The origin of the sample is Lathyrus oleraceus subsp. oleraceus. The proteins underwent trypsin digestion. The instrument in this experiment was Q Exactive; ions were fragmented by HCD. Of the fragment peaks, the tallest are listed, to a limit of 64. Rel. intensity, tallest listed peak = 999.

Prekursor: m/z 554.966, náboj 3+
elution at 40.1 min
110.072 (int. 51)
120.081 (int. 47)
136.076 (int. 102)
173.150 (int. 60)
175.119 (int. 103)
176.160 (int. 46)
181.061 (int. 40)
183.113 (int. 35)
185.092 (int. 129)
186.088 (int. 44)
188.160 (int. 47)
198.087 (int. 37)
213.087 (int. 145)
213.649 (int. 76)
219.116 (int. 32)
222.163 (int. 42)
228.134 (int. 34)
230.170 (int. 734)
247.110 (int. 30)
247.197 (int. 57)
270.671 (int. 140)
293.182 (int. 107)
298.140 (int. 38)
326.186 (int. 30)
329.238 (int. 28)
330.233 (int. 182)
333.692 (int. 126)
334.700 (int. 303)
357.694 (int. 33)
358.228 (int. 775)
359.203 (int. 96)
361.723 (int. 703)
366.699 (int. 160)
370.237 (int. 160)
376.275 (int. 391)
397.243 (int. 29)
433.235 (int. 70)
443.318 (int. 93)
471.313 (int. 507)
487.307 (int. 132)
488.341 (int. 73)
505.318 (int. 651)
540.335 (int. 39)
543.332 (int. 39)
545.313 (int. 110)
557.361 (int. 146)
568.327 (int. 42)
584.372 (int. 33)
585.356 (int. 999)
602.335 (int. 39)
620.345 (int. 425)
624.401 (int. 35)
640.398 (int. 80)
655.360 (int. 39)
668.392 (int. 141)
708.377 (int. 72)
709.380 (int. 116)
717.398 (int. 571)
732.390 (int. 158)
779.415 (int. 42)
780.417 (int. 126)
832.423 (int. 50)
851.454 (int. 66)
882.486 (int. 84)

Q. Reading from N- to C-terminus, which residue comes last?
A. Lysine, K.

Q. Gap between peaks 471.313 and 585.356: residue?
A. Gap 114.043: asparagine (N), residue mass 114.043.

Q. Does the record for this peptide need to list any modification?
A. Yes. Modification entry: a TMT 6/10/11-plex tag on the N-terminus, oxidation on M4 and a TMT 6/10/11-plex tag on K10.

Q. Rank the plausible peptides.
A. [TMT6plex]-QLNM[Oxidation]VDPDEK[TMT6plex]
Confidence: 99%

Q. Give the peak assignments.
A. internal DP-CO = 185.092, internal DP = 213.087, internal M[Oxidation]V-CO = 219.116, internal LN = 228.134, whole tag = 230.170, internal M[Oxidation]V = 247.110, a(1) = 330.233, b(1) = 358.228, y(4)++ = 359.203, y(1) = 376.275, a(2) = 443.318, b(2) = 471.313, y(2)-H2O = 487.307, y(2) = 505.318, a(3) = 557.361, b(3)-NH3 = 568.327, b(3) = 585.356, y(3)-H2O = 602.335, y(3) = 620.345, b(4)-CH4SO = 668.392, y(4) = 717.398, b(4) = 732.390, y(5) = 832.423, b(6)-CH4SO = 882.486

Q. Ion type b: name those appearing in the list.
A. b1, b2, b3 and b4.